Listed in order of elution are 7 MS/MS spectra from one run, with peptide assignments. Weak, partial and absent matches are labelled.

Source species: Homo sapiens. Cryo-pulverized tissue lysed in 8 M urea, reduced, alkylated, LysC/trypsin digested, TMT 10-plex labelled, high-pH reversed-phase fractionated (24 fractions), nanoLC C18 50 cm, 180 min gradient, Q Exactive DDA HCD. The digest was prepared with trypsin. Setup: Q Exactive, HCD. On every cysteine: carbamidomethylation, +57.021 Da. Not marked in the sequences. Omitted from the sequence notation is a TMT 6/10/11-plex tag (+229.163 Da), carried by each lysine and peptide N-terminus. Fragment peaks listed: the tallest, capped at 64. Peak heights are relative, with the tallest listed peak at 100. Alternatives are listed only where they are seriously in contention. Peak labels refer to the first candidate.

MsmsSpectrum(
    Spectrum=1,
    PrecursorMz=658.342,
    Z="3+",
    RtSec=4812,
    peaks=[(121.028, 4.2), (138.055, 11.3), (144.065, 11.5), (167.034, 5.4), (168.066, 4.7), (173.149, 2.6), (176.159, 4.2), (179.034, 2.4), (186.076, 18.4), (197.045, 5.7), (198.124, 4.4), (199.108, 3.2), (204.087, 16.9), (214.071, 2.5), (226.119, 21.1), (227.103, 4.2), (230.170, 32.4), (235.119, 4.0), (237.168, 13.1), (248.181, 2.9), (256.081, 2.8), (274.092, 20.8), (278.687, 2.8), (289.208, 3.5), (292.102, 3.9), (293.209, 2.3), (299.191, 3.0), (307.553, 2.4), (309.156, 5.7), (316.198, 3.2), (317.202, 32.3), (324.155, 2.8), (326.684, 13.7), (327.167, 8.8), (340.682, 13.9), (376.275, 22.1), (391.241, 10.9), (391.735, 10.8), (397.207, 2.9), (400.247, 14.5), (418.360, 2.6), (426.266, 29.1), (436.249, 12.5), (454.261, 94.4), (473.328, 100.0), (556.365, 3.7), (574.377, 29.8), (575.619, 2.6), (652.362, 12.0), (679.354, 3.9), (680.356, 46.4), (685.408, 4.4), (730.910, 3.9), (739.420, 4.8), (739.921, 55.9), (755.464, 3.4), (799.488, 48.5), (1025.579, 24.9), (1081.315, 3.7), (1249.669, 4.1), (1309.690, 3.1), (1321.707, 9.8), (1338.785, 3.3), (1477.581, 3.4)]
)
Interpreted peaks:
376.275: y1 +K
473.328: y2 +P
237.168: y2++
574.377: y3 +T
799.488: y5 +PQ
400.247: y5++
1025.579: y7 +PE
317.202: b1 +S
454.261: b2 +H
680.356: b4 +PE
340.682: b4++
556.365: y3-H2O
278.687: y3-H2O++
685.408: y4-NH3
391.241: y5-H2O++
391.735: y5-NH3++
436.249: b2-H2O
289.208: a1
426.266: a2
652.362: a4
138.055: ox HexNAc fragment
144.065: ox HexNAc fragment
168.066: ox HexNAc-2H2O
186.076: ox HexNAc-H2O
204.087: ox HexNAc
274.092: ox NeuAc-H2O
292.102: ox NeuAc
739.921: Y0++
198.124: int(PQ-CO)
199.108: int(TP)
226.119: int(PQ)
227.103: int(PE)
235.119: int(HP)
309.156: int(PQT-H2O)
324.155: int(PEP)
327.167: int(PQT)
230.170: cleaved tag
Putative IDs:
1. SHPEPQTPK, carrying O-linked sugar of composition HexNAc1NeuAc1 (+494.175 Da) at an undetermined site - 90%

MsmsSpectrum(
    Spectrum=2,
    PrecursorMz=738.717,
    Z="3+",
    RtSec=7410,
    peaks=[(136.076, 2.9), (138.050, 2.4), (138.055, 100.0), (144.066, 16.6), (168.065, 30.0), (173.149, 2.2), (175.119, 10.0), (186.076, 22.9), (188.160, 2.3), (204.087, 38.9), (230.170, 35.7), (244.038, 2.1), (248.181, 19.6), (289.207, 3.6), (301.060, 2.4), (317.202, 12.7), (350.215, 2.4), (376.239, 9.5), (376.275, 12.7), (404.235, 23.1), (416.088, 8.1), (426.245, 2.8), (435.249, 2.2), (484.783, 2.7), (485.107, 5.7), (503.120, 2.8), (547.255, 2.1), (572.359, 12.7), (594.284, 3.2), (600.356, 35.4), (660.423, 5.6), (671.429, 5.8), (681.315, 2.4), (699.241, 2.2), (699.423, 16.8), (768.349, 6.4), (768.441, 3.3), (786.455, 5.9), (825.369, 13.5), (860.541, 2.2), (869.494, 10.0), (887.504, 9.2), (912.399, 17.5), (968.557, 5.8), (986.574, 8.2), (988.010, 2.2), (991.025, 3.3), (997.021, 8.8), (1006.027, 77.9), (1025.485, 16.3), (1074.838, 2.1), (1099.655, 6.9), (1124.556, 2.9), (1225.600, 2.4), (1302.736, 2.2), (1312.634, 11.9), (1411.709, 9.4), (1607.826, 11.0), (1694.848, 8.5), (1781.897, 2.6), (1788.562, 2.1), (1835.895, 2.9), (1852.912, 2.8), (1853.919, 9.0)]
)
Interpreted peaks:
175.119: y1 +R
594.284: y6
681.315: y7 +S
768.349: y8 +S
825.369: y9 +G
912.399: y10 +S
1025.485: y11 +L
1124.556: y12 +V
1225.600: y13 +T
1312.634: y14 +S
1411.709: y15 +V
1607.826: y17 +PV
1694.848: y18 +S
317.202: b1 +S
404.235: b2 +S
600.356: b4 +PV
699.423: b5 +V
786.455: b6 +S
887.504: b7 +T
986.574: b8 +V
1099.655: b9 +L
768.441: b6-H2O
869.494: b7-H2O
968.557: b8-H2O
289.207: a1
376.239: a2
572.359: a4
671.429: a5
138.055: ox HexNAc fragment
144.066: ox HexNAc fragment
168.065: ox HexNAc-2H2O
186.076: ox HexNAc-H2O
204.087: ox HexNAc
1006.027: Y0++
230.170: cleaved tag
Putative IDs:
1. SSPVVSTVLSGSSGSSSTR plus O-linked sugar of composition HexNAc1 (+203.079 Da), site not determined - 90%

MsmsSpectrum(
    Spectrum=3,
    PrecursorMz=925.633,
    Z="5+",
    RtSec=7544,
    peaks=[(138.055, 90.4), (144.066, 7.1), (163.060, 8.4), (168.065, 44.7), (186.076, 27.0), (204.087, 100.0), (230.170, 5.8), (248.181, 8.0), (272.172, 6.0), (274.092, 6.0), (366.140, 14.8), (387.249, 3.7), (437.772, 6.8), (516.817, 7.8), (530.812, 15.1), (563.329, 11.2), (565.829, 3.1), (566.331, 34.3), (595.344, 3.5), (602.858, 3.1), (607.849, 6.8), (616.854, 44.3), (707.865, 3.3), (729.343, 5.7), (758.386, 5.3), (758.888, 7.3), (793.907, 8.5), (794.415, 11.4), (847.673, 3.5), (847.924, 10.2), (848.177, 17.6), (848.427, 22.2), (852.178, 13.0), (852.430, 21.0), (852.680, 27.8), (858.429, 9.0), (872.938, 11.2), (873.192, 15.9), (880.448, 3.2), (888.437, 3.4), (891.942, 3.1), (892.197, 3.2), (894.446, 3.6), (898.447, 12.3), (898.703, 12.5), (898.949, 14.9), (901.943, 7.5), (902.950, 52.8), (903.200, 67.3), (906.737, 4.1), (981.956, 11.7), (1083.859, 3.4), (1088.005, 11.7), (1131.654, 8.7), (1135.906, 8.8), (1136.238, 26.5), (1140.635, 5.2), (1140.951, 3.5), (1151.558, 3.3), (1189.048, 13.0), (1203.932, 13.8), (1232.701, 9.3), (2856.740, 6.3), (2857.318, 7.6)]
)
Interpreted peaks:
272.172: y2 +PR
563.329: y10++
707.865: y12++ +CE
758.386: y13++ +T
793.907: y14++ +A
858.429: y15++ +E
901.943: y16++ +S
981.956: y17++ +C
387.249: b3++ +KGE
437.772: b4++ +T
530.812: b5++ +W
1131.654: b6 +A
566.331: b6++
1232.701: b7 +T
616.854: b7++
607.849: b7-H2O++
138.055: ox HexNAc fragment
144.066: ox HexNAc fragment
168.065: ox HexNAc-2H2O
186.076: ox HexNAc-H2O
204.087: ox HexNAc
366.140: ox HexHexNAc
852.178: Y0++++
902.950: Y1++++
1135.906: Y0+++
230.170: cleaved tag
758.888: y13++ 13C
794.415: y14++ 13C
852.430: Y0++++ 13C
852.680: Y0++++ 13C2
903.200: Y1++++ 13C
1136.238: Y0+++ 13C
Putative IDs:
1. KGETWATPN(+1216.42)CSEATCEGNNVISLRPR isolated at M+2 - 90%
Monoisotopic mass: 4621.1200 Da | Order not fixed by the main ion series: K1-E3, P8-N9, C15-E16, G17-R24, P25-R26

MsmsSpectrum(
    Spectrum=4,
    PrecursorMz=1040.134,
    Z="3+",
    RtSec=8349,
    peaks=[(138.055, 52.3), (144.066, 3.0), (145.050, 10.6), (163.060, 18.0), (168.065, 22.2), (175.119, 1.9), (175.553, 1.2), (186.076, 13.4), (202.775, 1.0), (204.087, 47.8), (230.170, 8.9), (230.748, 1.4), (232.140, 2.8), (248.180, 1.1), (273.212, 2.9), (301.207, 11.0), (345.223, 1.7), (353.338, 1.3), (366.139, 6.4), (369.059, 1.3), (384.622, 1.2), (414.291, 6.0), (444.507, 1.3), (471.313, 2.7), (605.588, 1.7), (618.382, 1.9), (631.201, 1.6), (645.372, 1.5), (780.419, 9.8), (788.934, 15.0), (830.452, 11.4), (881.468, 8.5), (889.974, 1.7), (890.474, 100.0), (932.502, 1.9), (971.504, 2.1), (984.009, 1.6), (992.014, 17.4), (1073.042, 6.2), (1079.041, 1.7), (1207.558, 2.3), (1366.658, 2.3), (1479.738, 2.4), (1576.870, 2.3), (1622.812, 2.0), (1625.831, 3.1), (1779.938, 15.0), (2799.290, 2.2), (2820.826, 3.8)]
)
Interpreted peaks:
175.119: y1 +R
232.140: y2 +G
345.223: y3 +L
645.372: y6 +TQA
830.452: y8 +NA
301.207: b1 +A
414.291: b2 +L
471.313: b3 +G
618.382: b4 +F
932.502: b7 +ENA
273.212: a1
138.055: ox HexNAc fragment
144.066: ox HexNAc fragment
168.065: ox HexNAc-2H2O
186.076: ox HexNAc-H2O
204.087: ox HexNAc
366.139: ox HexHexNAc
788.934: Y0++
890.474: Y1++
992.014: Y2++
1073.042: Y3++
1576.870: Y0
1779.938: Y1
230.170: cleaved tag
Putative IDs:
1. ALGFEN(+1540.53)ATQALGR isolated at M+1 - 90%
Monoisotopic mass: 3116.3857 Da | Order not fixed by the main ion series: N6-A7, T8-A10

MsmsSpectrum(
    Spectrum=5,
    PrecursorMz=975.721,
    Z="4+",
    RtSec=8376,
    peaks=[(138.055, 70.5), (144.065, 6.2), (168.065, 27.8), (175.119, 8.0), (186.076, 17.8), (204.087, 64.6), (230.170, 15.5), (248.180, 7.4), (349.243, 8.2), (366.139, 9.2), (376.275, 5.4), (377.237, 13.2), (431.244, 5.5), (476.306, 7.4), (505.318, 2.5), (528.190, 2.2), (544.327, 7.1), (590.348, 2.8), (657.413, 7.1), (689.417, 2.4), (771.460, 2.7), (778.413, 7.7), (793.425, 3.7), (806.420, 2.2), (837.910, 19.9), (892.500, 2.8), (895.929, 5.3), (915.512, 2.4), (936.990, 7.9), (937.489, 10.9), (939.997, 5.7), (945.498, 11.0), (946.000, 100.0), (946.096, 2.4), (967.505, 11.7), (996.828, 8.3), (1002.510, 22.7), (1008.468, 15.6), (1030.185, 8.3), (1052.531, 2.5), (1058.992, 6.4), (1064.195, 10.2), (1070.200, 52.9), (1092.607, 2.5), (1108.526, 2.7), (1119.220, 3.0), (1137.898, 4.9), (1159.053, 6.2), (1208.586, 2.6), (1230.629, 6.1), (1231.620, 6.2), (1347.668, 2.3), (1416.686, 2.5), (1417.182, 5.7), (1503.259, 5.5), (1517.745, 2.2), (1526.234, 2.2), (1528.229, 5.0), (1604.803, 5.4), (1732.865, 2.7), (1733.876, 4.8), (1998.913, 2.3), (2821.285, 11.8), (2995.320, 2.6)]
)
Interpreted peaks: none made
Putative IDs: none found

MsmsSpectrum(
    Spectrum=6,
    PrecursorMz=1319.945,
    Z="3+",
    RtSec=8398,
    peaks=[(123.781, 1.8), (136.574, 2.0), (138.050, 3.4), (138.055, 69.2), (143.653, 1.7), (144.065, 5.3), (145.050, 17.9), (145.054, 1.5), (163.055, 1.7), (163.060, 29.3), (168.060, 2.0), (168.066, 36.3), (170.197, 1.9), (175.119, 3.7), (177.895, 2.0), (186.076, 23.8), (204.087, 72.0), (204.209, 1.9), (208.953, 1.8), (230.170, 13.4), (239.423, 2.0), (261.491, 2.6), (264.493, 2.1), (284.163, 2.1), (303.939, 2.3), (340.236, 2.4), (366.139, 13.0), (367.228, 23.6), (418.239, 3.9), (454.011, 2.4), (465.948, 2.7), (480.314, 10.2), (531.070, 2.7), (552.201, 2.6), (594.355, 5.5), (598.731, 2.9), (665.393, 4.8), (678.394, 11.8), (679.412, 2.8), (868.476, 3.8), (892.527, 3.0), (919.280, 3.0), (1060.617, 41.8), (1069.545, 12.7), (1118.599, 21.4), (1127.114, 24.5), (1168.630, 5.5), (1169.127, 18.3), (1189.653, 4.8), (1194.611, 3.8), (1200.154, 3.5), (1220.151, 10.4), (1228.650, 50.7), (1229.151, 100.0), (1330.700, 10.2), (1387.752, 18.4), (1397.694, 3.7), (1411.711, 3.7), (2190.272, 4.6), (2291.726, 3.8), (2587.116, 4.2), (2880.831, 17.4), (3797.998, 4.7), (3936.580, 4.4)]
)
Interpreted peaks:
175.119: y1 +R
418.239: y4 +TAA
678.394: y6 +IF
892.527: y8 +TI
1060.617: y10 +PA
1189.653: y11 +E
1387.752: y13 +PT
367.228: b1 +H
480.314: b2 +L
594.355: b3 +N
665.393: b4 +A
138.055: ox HexNAc fragment
144.065: ox HexNAc fragment
168.066: ox HexNAc-2H2O
186.076: ox HexNAc-H2O
204.087: ox HexNAc
366.139: ox HexHexNAc
1127.114: Y0++
1228.650: Y1++
230.170: cleaved tag
1229.151: Y1++ 13C
Putative IDs:
1. HLN(+1702.58)ASNPTEPATIIFTAAR isolated at M+2 - 90%
Monoisotopic mass: 3954.7930 Da | Order not fixed by the main ion series: S5-N6, P7-T8, P10-A11, T12-I13, I14-F15, T16-A18

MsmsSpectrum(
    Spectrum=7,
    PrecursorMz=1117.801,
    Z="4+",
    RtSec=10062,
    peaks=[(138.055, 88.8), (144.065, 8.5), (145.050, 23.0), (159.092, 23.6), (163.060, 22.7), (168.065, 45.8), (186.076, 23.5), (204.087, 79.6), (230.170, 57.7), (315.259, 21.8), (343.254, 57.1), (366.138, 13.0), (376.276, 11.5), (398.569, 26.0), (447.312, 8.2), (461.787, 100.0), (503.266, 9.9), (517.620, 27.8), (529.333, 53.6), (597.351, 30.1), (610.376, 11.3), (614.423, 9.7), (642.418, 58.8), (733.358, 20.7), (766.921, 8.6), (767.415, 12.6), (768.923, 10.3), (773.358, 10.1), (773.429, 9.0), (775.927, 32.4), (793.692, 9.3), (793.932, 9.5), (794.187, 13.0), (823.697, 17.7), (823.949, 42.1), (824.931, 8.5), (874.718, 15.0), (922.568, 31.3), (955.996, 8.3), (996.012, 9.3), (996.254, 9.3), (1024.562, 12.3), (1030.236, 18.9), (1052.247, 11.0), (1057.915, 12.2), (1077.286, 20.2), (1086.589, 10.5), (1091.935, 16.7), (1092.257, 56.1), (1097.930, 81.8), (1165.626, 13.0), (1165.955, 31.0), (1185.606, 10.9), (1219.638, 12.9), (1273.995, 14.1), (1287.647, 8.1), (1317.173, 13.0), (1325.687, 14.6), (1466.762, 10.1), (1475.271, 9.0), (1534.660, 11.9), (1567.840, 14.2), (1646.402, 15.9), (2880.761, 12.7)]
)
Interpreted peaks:
376.276: y1 +K
447.312: y2 +A
610.376: y3 +Y
922.568: y6 +GRV
461.787: y6++
597.351: y8++ +RD
398.569: y8+++
775.927: y11++ +LED
517.620: y11+++
343.254: b1 +L
529.333: b2 +W
642.418: b3 +L
766.921: y11-H2O++
767.415: y11-NH3++
824.931: y12-NH3++
315.259: a1
614.423: a3
138.055: ox HexNAc fragment
144.065: ox HexNAc fragment
168.065: ox HexNAc-2H2O
186.076: ox HexNAc-H2O
204.087: ox HexNAc
366.138: ox HexHexNAc
823.697: Y1++++
996.012: Y5++++
1030.236: Y0+++
1097.930: Y1+++
1165.626: Y2+++
1219.638: Y3+++
1646.402: Y1++
159.092: imm W
230.170: cleaved tag
823.949: Y1++++ 13C
1165.955: Y2+++ 13C
Putative IDs:
1. LWLPVN(+1378.48)LTWADLEDRDGRVYAK isolated at M+1 - 90%
Monoisotopic mass: 4466.1668 Da | Order not fixed by the main ion series: P4-D11, L12-D14, R15-D16, G17-V19